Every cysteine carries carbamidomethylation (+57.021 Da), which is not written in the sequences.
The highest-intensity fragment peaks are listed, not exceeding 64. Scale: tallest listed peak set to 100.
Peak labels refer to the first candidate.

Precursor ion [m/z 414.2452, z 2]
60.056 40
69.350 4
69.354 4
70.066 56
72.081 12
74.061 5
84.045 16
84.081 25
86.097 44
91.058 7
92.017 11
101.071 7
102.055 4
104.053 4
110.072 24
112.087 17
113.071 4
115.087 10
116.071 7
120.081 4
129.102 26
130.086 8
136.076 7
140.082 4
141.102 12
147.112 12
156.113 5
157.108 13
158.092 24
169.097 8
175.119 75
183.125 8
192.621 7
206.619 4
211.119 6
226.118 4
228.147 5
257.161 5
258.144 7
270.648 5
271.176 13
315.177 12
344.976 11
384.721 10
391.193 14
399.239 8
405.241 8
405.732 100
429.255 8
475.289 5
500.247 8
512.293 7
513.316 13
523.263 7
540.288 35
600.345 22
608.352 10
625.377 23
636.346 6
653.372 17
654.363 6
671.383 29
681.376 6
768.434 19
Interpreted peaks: 70.066 (imm. P), 84.045 (imm. Q-NH3), 86.097 (imm. L/I), 101.071 (imm. Q), 112.087 (imm. R-NH3), 157.108 (y1-H2O), 158.092 (y1-NH3), 175.119 (y1), 206.619 (b4++), 211.119 (b2-NH3), 226.118 (int PQ), 228.147 (b2), 257.161 (y4++), 270.648 (b5++), 271.176 (y2-NH3), 315.177 (b3), 405.241 (precursor-H2O++), 405.732 (precursor-NH3++), 512.293 (a5), 513.316 (y4), 523.263 (b5-NH3), 540.288 (b5), 600.345 (y5), 625.377 (a6), 636.346 (b6-NH3), 653.372 (b6), 671.383 (y6)
Rank 1: RASPQLR
How sure: 99%
Calculated mass: 826.4773 Da | Share of listed intensity explained: 60% | Backbone bonds with an ion: 6 of 6 | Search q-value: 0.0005 | Observed mass: 826.476 Da | Specificity: one end was not made by the enzyme

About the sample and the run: Sampled organism(s): Homo sapiens. Digestion of the proteins employed trypsin. Spectra were recorded on Q Exactive using HCD fragmentation.